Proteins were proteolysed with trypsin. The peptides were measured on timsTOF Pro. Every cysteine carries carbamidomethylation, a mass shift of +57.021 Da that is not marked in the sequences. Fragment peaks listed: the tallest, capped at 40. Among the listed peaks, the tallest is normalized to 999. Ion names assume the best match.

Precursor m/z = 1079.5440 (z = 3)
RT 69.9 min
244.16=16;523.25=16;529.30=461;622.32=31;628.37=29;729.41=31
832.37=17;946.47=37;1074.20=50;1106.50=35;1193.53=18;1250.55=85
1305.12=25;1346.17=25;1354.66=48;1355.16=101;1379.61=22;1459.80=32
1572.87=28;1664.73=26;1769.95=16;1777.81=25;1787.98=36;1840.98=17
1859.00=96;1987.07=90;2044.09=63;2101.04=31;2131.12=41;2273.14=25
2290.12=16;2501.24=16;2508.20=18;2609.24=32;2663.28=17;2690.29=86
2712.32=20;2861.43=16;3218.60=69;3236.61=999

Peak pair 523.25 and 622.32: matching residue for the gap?
Gap of 99.07 observed, consistent with residue mass 99.07 for valine (V).

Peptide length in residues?
30 residues in total.

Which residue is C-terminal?
K, that is, lysine.

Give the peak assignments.
ion	m/z
y2	244.16
y5	529.30
y6	628.37
y7	729.41
y9	946.47
y10	1106.50
y11	1193.53
y12	1250.55
y16	1664.73
y17	1777.81
y20	2101.04
y24	2501.24
y27	2861.43
b4	523.25
b5	622.32
b13	1459.80
b14	1572.87
b16	1787.98
b17	1859.00
b18	1987.07
b19	2044.09
b20	2131.12
b23	2508.20
b24	2609.24
b24^2	1305.12
b25^2	1354.66
b16-H2O	1769.95
b17-H2O	1840.98
b21-H2O	2273.14
b25-H2O	2690.29
p	3236.61
b25^2 M+1	1355.16

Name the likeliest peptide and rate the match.
  EFVFVNNGTKPLIITNAQGSCGCTVPTSPK, probability 0.99